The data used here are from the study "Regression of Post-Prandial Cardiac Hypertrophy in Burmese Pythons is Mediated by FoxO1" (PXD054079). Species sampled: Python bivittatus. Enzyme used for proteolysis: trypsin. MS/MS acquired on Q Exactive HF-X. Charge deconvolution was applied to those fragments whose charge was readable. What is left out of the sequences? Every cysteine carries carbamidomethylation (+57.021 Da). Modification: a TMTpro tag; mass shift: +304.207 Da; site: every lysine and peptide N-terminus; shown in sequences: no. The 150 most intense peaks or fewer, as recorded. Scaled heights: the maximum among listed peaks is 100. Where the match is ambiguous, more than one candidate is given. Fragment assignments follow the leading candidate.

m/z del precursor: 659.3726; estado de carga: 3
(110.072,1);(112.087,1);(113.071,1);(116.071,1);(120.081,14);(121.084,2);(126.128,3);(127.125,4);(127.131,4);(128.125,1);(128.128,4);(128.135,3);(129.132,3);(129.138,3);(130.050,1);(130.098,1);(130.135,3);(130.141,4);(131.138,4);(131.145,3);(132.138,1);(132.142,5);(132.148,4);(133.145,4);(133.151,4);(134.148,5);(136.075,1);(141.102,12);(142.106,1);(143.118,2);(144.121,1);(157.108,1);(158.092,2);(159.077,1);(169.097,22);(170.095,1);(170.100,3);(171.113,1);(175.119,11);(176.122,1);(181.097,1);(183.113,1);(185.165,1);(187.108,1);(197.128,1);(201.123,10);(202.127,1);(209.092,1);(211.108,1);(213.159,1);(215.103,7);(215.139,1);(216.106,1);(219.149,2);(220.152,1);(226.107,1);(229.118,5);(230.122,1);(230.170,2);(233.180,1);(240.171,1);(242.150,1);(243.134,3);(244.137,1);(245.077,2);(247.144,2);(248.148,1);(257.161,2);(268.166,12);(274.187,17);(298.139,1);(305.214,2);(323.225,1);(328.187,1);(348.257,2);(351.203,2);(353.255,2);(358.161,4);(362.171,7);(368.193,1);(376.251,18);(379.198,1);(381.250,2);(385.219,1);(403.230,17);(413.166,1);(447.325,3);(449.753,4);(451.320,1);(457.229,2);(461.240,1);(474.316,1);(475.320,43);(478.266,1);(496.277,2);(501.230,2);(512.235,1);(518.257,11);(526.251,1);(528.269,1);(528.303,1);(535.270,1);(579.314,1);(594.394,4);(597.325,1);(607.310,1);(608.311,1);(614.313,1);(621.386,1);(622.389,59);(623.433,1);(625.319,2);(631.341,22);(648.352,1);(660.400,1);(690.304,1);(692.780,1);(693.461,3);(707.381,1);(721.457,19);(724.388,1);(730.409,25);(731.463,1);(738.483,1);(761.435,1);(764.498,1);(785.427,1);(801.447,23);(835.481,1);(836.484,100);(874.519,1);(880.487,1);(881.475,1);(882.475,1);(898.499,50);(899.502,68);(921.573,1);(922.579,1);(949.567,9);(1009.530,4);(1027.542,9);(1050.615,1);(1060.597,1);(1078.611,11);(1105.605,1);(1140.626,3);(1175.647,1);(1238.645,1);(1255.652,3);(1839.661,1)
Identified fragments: 112.087 = imm R-17 | 120.081 = imm F | 121.084 = imm F isotope | 126.128 = reporter ion | 127.125 = reporter ion | 127.131 = reporter ion | 128.125 = reporter ion | 128.128 = reporter ion | 128.135 = reporter ion | 129.132 = reporter ion | 129.138 = reporter ion | 130.135 = reporter ion | 130.141 = reporter ion | 131.138 = reporter ion | 131.145 = reporter ion | 132.138 = reporter ion | 132.142 = reporter ion | 132.148 = reporter ion | 133.145 = reporter ion | 133.151 = reporter ion | 134.148 = reporter ion | 141.102 = internal PA-28 | 142.106 = internal PA-28 isotope | 143.118 = internal AV-28 | 144.121 = internal AV-28 isotope | 157.108 = y1-18 | 158.092 = y1-17 | 169.097 = internal PA | 170.100 = internal PA isotope | 171.113 = internal AV | 175.119 = y1 | 176.122 = y1 isotope | 185.165 = internal VI-28 | 187.108 = internal VD-28 | 201.123 = internal DL-28 | 202.127 = internal DL-28 isotope | 213.159 = internal VI | 215.103 = internal VD | 215.139 = internal LE-28 | 216.106 = internal VD isotope | 219.149 = internal VF-28 | 220.152 = internal VF-28 isotope | 229.118 = internal DL | 230.122 = internal DL isotope | 243.134 = internal LE | 244.137 = internal LE isotope | 245.077 = internal DE | 247.144 = internal VF | 248.148 = internal VF isotope | 257.161 = y2-17 | 268.166 = internal PAV | 274.187 = y2 | 298.139 = internal EPA | 305.214 = whole tag | 328.187 = internal VDL | 348.257 = a1 | 358.161 = internal DLE | 362.171 = internal FVD | 376.251 = b1 | 381.250 = internal PAVI | 385.219 = y3-18 | 403.230 = y3 | 447.325 = a2 | 449.753 = y8(2+) | 457.229 = internal VDLE | 461.240 = internal VFVD | 475.320 = b2 | 496.277 = internal PAVID | 501.230 = y4-17 | 518.257 = y4 | 594.394 = a3 | 614.313 = y5-17 | 622.389 = b3 | 625.319 = internal PAVIDE | 631.341 = y5 | 693.461 = a4 | 721.457 = b4 | 730.409 = y6 | 801.447 = y7 | 836.484 = b5 | 880.487 = y8-18 | 881.475 = y8-17 | 882.475 = y8-17 isotope | 898.499 = y8 | 921.573 = a6 | 949.567 = b6 | 1009.530 = y9-18 | 1027.542 = y9 | 1050.615 = a7 | 1060.597 = b7-18 | 1078.611 = b7 | 1140.626 = y10 | 1255.652 = y11
Matches: {"AVFVDLEPAVIDEVR": "99%"}
Elemental formula: C84[13C]7H147N19[15N]2O27 | Monoisotopic mass: 1975.0951 Da | Error: +0.4 ppm | Share of listed intensity explained: 87% | Cleavages seen: 14 of 14 | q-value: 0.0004 | Neutral mass: 1975.096 Da